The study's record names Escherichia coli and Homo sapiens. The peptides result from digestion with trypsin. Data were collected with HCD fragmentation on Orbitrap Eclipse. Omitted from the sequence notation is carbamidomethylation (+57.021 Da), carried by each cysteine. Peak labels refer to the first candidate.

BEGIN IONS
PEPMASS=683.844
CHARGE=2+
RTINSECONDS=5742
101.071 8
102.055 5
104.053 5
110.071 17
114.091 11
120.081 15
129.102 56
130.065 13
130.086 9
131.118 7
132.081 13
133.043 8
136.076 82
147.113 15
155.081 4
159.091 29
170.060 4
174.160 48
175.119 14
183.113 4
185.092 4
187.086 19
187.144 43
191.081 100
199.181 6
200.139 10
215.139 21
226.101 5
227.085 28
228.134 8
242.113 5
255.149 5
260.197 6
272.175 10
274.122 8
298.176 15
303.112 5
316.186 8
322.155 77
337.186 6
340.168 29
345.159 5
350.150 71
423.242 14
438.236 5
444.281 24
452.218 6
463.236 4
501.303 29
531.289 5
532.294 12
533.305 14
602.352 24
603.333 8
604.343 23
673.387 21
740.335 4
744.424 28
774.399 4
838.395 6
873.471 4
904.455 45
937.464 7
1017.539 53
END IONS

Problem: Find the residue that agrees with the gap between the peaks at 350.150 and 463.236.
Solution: gap=113.086; residue=leucine or isoleucine (L/I); residue mass=113.084

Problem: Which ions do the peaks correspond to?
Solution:
147.113: y_1
260.197: y_2
444.281: y_4
501.303: y_5
602.352: y_6
673.387: y_7
744.424: y_8
904.455: y_9
1017.539: y_10
350.150: b_2
463.236: b_3
129.102: y_1-H2O
130.086: y_1-NH3
322.155: a_2
155.081: int(GP)
185.092: int(PS)
242.113: int(GPS)
274.122: int(LC)
298.176: int(PSI)
303.112: int(CAA)
345.159: int(LCA)
133.043: immonium C(cam)
136.076: immonium Y
159.091: immonium W

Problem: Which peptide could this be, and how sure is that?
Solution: YWLCAATGPSIK (very strong)

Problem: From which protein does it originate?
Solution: Small ribosomal subunit protein RACK1 (RACK1, P63244, Homo sapiens), residues 246 to 257.